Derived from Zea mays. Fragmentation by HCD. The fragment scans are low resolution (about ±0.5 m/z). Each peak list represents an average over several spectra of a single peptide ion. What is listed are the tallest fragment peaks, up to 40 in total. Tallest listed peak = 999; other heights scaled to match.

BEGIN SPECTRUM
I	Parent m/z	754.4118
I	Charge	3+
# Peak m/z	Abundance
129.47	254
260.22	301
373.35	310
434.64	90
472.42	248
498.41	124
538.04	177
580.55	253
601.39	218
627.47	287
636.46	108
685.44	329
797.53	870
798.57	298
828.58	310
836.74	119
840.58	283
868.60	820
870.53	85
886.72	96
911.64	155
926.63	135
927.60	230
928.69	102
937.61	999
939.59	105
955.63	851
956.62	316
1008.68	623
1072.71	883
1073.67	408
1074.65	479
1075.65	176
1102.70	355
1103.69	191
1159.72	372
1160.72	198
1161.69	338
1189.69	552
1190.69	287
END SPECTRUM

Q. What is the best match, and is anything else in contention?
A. RLEVEGLASFSPM[Oxidation]EQVVLLK, 0.99

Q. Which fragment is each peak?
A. 260.22: y2, 373.35: y3, 472.42: y4, 498.41: b4, 580.55: y10(2+), 627.47: b5, 797.53: b7, 798.57: b7 M+1, 828.58: y7, 840.58: a8, 868.60: b8, 886.72: b16-18(2+), 927.60: a9, 937.61: b9-18, 955.63: b9, 956.62: b9 M+1, 1072.71: y9, 1073.67: y9 M+1, 1102.70: b10, 1103.69: b10 M+1, 1159.72: y10, 1160.72: y10 M+1, 1189.69: b11, 1190.69: b11 M+1